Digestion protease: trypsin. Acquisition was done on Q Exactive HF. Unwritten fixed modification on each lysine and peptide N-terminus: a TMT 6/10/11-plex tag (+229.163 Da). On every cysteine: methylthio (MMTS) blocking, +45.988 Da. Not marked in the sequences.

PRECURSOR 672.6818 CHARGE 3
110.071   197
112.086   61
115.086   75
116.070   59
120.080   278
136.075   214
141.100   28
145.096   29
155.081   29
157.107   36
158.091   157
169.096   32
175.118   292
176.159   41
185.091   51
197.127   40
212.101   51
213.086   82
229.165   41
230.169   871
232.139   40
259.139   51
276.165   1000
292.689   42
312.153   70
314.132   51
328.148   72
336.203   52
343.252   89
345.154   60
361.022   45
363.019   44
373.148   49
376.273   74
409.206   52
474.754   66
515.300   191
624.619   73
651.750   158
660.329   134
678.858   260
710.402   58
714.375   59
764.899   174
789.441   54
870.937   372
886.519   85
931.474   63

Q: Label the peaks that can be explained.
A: 175.118: y1 +R; 276.165: y2 +T; 660.329: y6; 343.252: b1 +L; 515.300: b3 +GD; 336.203: b4^2 +R; 474.754: b6^2 +YN; 678.858: b10^2; 714.375: b11^2 +A; 764.899: b12^2 +T; 870.937: b14^2 +PD; 157.107: y1-18; 158.091: y1-17; 259.139: y2-17; 931.474: b6-17; 185.091: internal PD-28; 197.127: internal PV; 212.101: internal NP; 213.086: internal PD; 312.153: internal PVD; 314.132: internal TPD; 409.206: internal PPVD; 112.086: imm R-17; 136.075: imm Y; 230.169: cleaved tag

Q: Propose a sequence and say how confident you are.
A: {"LGDRYNPPVDATPDTR": 0.99}